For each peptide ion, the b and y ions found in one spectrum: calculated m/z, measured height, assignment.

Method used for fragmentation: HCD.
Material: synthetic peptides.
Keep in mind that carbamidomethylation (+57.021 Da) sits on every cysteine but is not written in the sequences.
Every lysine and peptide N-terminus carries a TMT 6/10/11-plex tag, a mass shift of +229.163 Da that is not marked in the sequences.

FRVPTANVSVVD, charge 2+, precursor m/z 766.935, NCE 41
- 134.045 [10] (y1)
- 233.113 [160] (y2)
- 377.239 [40] (b1)
- 451.276 [110] (b6(2+))
- 508.298 [1000] (b7(2+))
- 533.340 [160] (b2)
- 557.832 [360] (b8(2+))
- 601.348 [650] (b9(2+))
- 632.408 [60] (b3)
- 650.882 [40] (b10(2+))
- 830.509 [50] (b5)
- 901.546 [100] (b6)
- 1015.589 [550] (b7)
- 1114.657 [50] (b8)
- 1201.689 [170] (b9)
- 1300.757 [30] (b10)

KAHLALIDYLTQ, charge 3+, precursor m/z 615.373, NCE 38
- 147.076 [260] (y1)
- 248.124 [220] (y2)
- 294.218 [30] (b1(2+))
- 329.736 [10] (b2(2+))
- 398.266 [140] (b3(2+))
- 454.808 [170] (b4(2+))
- 490.326 [440] (b5(2+))
- 546.868 [390] (b6(2+))
- 587.428 [40] (b1)
- 603.410 [130] (b7(2+))
- 658.465 [10] (b2)
- 660.924 [1000] (b8(2+))
- 742.456 [90] (b9(2+))
- 795.524 [20] (b3)

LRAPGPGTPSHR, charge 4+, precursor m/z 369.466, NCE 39
- 156.593 [30] (y2(2+))
- 175.119 [470] (y1)
- 248.635 [130] (y4(2+))
- 250.181 [100] (b2(2+))
- 285.700 [70] (b3(2+))
- 312.178 [160] (y2)
- 334.226 [40] (b4(2+))
- 343.254 [30] (b1)
- 362.737 [1000] (b5(2+))
- 399.210 [520] (y3)
- 411.263 [170] (b6(2+))
- 439.774 [460] (b7(2+))
- 490.298 [50] (b8(2+))
- 496.263 [410] (y4)
- 499.355 [20] (b2)
- 570.393 [20] (b3)
- 654.332 [20] (y6)
- 724.467 [60] (b5)
- 878.541 [10] (b7)

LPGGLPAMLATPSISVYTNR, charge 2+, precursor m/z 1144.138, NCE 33
- 175.119 [60] (y1)
- 343.254 [1000] (b1)
- 390.210 [20] (y3)
- 440.307 [30] (b2)
- 497.328 [40] (b3)
- 553.273 [30] (y4)
- 554.350 [170] (b4)
- 667.434 [420] (b5)
- 739.373 [60] (y6)
- 810.924 [50] (y15(2+))
- 835.524 [50] (b7)
- 852.457 [10] (y7)
- 966.564 [70] (b8)
- 973.014 [190] (y19(2+))
- 1036.542 [250] (y9)
- 1079.648 [50] (b9)
- 1137.590 [100] (y10)
- 1150.686 [50] (b10)
- 1208.627 [130] (y11)
- 1251.733 [60] (b11)
- 1321.711 [70] (y12)
- 1452.752 [40] (y13)
- 1523.789 [20] (y14)
- 1620.841 [190] (y15)
- 1945.021 [100] (y19)

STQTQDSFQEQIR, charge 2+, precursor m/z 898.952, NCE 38
- 175.119 [1000] (y1)
- 288.203 [188] (y2)
- 317.202 [750] (b1)
- 416.262 [531] (y3)
- 418.250 [406] (b2)
- 545.304 [125] (y4)
- 546.308 [516] (b3)
- 647.356 [219] (b4)
- 673.363 [78] (y5)
- 775.415 [156] (b5)
- 820.431 [78] (y6)
- 907.463 [781] (y7)
- 977.474 [188] (b7)
- 1022.490 [109] (y8)
- 1124.542 [94] (b8)
- 1150.549 [78] (y9)
- 1251.596 [109] (y10)
- 1252.601 [156] (b9)
- 1379.655 [31] (y11)
- 1381.643 [47] (b10)
- 1480.703 [47] (y12)
- 1509.702 [16] (b11)
- 1622.786 [16] (b12)

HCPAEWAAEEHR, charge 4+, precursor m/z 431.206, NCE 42
- 156.593 [90] (y2(2+))
- 175.119 [870] (y1)
- 184.118 [170] (b1(2+))
- 264.134 [500] (b2(2+))
- 285.635 [10] (y4(2+))
- 312.178 [760] (y2)
- 312.660 [200] (b3(2+))
- 321.154 [40] (y5(2+))
- 348.178 [410] (b4(2+))
- 367.229 [1000] (b1)
- 412.700 [280] (b5(2+))
- 441.220 [340] (y3)
- 505.739 [40] (b6(2+))
- 527.260 [790] (b2)
- 541.258 [60] (b7(2+))
- 570.263 [250] (y4)
- 641.300 [280] (y5)
- 695.350 [90] (b4)
- 712.337 [160] (y6)
- 824.392 [180] (b5)
- 898.417 [40] (y7)
- 1027.459 [20] (y8)
- 1098.496 [10] (y9)